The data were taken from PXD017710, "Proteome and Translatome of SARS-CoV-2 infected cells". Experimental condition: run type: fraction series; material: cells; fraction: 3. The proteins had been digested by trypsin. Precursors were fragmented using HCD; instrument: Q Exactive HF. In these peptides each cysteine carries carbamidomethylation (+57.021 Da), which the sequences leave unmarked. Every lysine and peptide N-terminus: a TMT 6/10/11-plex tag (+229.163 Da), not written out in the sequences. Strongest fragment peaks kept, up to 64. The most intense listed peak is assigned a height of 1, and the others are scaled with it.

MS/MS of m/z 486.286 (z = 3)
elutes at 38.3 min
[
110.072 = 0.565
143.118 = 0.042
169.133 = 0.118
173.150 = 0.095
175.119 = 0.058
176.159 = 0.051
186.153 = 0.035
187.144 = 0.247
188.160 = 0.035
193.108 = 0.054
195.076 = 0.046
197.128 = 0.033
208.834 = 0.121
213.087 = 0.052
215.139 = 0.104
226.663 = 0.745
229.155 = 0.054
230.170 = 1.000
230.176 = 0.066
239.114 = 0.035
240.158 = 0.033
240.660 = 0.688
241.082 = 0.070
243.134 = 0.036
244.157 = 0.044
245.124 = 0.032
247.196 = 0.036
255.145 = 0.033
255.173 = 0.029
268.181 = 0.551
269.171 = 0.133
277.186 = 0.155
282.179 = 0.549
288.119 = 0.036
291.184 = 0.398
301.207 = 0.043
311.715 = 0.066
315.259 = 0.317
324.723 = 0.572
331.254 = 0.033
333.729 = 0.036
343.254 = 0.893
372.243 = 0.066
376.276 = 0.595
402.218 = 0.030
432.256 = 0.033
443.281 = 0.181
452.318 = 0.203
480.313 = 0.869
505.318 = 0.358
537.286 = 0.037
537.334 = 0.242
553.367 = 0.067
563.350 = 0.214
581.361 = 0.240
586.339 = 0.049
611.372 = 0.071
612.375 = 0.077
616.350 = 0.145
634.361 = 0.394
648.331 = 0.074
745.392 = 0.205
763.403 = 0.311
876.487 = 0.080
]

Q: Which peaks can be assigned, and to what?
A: y1 = 376.276; y2 = 505.318; y3 = 634.361; y4 = 763.403; y5 = 876.487; b1 = 343.254; b2 = 480.313; b2²⁺ = 240.660; b3 = 581.361; b3²⁺ = 291.184; y2-H2O²⁺ = 244.157; y3-H2O = 616.350; y4-H2O = 745.392; b3-H2O = 563.350; b3-H2O²⁺ = 282.179; a1 = 315.259; a2 = 452.318; a3 = 553.367; int. TL-CO = 187.144; int. TL-H2O = 197.128; int. TL = 215.139; int. HT = 239.114; int. LE = 243.134; H immonium = 110.072; intact tag = 230.170

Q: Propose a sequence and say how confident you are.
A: LHTLEEEK
Probability: 0.99

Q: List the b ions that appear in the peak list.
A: b1, b2 and b3.

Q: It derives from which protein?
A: Structural maintenance of chromosomes protein 3 (SMC3, Q9UQE7), residues 200 to 207.